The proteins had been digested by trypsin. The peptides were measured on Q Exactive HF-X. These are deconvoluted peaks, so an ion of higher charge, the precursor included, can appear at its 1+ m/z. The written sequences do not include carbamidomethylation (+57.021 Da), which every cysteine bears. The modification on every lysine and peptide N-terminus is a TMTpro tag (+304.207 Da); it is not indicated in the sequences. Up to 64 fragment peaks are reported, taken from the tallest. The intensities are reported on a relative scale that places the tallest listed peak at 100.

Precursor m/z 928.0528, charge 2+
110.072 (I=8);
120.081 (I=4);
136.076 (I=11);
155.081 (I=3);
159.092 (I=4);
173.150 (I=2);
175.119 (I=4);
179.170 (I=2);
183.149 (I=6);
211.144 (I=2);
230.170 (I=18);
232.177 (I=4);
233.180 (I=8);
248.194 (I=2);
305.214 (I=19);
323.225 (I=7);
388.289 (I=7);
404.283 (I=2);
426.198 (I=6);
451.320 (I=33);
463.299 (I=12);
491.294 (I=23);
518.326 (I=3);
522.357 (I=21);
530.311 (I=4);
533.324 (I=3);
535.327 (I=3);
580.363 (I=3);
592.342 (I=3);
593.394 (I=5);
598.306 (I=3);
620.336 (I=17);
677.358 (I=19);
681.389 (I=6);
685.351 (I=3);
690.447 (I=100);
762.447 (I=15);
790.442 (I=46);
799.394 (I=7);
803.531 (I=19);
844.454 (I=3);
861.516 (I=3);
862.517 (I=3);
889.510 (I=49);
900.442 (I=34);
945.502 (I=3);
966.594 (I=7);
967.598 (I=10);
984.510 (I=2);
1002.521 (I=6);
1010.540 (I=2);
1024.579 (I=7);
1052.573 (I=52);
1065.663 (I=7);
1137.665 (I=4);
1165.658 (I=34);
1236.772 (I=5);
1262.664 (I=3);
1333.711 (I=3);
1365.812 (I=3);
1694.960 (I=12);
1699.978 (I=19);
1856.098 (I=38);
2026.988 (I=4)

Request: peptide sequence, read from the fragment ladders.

A precursor at m/z 928.0528 with charge 2+ means a neutral mass of 1854.091 Da.

y ions in order from the C-terminus, measured from water plus a proton (19.018):
y1 451.320: +432.302 = K(+304.21)
y2 522.357: +71.037 = A
y3 593.394: +71.037 = A
y4 690.447: +97.053 = P
y5 803.531: +113.084 = L/I
y6 966.594: +163.063 = Y
y7 1065.663: +99.069 = V
Delta (MH+ - last y): 789.44 = a gap that this step does not resolve

b ions read from the N-terminal end; the starting point is a proton (1.007):
b1 491.294: +490.287 = W with the terminal +304.21
b2 620.336: +129.042 = E
b3 677.358: +57.022 = G
b4 790.442: +113.084 = L/I
b5 889.510: +99.068 = V
b6 1052.573: +163.063 = Y
b7 1165.658: +113.085 = L/I

Sequence matched: WEGLVYLPAAK (theoretical mass 1854.090 Da). The masses do not tell L from I, so that choice is not read from the ladders.

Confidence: firm
Fragment matches:
  451.320 y1
  522.357 y2
  593.394 y3
  690.447 y4
  803.531 y5
  966.594 y6
  1065.663 y7
  491.294 b1
  620.336 b2
  677.358 b3
  790.442 b4
  889.510 b5
  1052.573 b6
  1165.658 b7
  463.299 a1
  592.342 a2
  762.447 a4
  861.516 a5
  1024.579 a6
  1137.665 a7
  183.149 internal-LP-CO
  211.144 internal-LP
  136.076 imm Y
  159.092 imm W
  305.214 intact tag